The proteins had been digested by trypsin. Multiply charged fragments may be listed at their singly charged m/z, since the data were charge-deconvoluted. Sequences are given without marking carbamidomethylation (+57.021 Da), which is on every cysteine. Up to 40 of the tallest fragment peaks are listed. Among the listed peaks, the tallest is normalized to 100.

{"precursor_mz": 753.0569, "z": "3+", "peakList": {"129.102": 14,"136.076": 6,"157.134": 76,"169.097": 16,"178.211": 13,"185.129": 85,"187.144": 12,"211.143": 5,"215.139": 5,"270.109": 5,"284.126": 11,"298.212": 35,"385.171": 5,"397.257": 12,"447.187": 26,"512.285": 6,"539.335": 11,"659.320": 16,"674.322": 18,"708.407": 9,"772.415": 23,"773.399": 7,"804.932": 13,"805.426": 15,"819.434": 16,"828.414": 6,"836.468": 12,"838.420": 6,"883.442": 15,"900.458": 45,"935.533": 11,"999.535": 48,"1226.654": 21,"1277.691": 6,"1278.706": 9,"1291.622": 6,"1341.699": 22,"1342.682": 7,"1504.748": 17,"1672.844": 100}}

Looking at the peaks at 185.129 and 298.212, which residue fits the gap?
Observed 113.083, residue mass 113.084, matched to leucine or isoleucine (L/I).

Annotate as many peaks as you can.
[(397.26, "y3"), (512.29, "y4"), (659.32, "y5"), (772.42, "y6"), (900.46, "y7"), (999.54, "y8"), (1226.65, "y10"), (1341.70, "y11"), (1504.75, "y12"), (1672.84, "y14"), (185.13, "b2"), (298.21, "b3"), (129.10, "y1-18"), (708.41, "y6-64"), (836.47, "y7-64"), (883.44, "y7-17"), (935.53, "y8-64"), (1277.69, "y11-64"), (828.41, "y14-17(2+)"), (157.13, "a2"), (169.10, "int(PA)"), (284.13, "int(DPA)"), (385.17, "int(ATDP)"), (447.19, "int(DPAY)"), (674.32, "int(PAYDNL)"), (136.08, "Y immonium")]

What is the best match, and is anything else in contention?
ALLATDPAYDNLVQLM[+15.9949]DHLK
Conf.: 0.99

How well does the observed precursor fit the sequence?
The calculated m/z equals 753.0559; accordingly, the error equals +1.3 ppm.

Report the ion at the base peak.
m/z 1672.844, ion y14, the last 14 residues (PAYDNLVQLMDHLK), charge 1+.

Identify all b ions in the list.
b2 and b3.